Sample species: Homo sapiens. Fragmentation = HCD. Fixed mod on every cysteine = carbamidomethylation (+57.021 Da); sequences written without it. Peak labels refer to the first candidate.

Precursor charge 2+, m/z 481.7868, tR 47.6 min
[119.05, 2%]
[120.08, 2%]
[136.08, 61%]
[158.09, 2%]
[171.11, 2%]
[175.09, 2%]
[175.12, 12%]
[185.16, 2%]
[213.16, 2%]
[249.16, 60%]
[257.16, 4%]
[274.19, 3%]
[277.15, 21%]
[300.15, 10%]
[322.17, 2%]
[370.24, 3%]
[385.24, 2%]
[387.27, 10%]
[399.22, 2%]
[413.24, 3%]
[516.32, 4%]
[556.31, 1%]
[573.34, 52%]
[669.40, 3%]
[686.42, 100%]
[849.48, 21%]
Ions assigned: 136.08 immonium Y | 158.09 y1-NH3 | 171.11 int LG | 175.12 y1 | 185.16 int LV-CO | 213.16 int LV | 249.16 a2 | 257.16 y2-NH3 | 274.19 y2 | 277.15 b2 | 300.15 int LGE | 370.24 y3-NH3 | 387.27 y3 | 399.22 int GELV | 413.24 int LGEL | 516.32 y4 | 556.31 y5-NH3 | 573.34 y5 | 669.40 y6-NH3 | 686.42 y6 | 849.48 y7
Call: LYLGELVR
Conf.: 99%
Calculated mass: 961.5597 Da
Precursor error: -0.6 ppm
Share of listed intensity explained: 98%
Backbone bonds with an ion: 7 of 7
Precursor neutral mass: 961.559 Da
Order not shown by the fragments: none